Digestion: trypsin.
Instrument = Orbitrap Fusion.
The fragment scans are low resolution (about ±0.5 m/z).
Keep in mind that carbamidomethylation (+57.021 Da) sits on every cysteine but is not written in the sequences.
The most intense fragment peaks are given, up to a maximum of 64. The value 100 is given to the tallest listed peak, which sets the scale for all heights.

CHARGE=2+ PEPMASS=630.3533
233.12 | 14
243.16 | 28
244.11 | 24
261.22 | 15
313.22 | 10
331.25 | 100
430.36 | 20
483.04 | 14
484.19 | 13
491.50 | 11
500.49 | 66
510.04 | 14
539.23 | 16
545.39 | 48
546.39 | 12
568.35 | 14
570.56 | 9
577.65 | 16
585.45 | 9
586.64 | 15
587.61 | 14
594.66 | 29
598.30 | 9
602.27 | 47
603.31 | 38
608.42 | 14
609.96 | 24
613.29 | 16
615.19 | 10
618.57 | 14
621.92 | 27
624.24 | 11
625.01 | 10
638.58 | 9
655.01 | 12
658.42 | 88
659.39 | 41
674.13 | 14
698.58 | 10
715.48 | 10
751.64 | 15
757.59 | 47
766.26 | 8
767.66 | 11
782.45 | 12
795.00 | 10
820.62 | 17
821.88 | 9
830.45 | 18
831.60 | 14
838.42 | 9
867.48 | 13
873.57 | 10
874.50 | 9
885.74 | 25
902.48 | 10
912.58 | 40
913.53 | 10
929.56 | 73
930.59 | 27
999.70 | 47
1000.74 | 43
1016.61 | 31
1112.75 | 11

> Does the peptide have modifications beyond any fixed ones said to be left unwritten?
None to report.

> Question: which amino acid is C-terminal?
Lysine, i.e. K.

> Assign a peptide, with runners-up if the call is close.
FLNQVLDVSPK (confidence 99%)

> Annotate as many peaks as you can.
{"a2": 233.12, "b2-H2O": 243.16, "b2": 261.22, "y3-H2O": 313.22, "y3": 331.25, "y4": 430.36, "y9^2": 500.49, "y5": 545.39, "y5 iso1": 546.39, "b5-NH3": 585.45, "b5": 602.27, "y6": 658.42, "y6 iso1": 659.39, "b6": 715.48, "y7": 757.59, "b7": 830.45, "b8-NH3": 912.58, "b8-NH3 iso1": 913.53, "b8": 929.56, "b8 iso1": 930.59, "y9": 999.70, "b9": 1016.61, "y10": 1112.75}

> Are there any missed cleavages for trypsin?
None.

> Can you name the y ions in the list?
y3, y4, y5, y6, y7, y9 and y10.

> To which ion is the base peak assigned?
m/z 331.25 is labelled y3, which refers to the last 3 residues (SPK), charge 1+.

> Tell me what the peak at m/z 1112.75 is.
m/z 1112.75 represents y10, namely the last 10 residues (LNQVLDVSPK), charge 1+.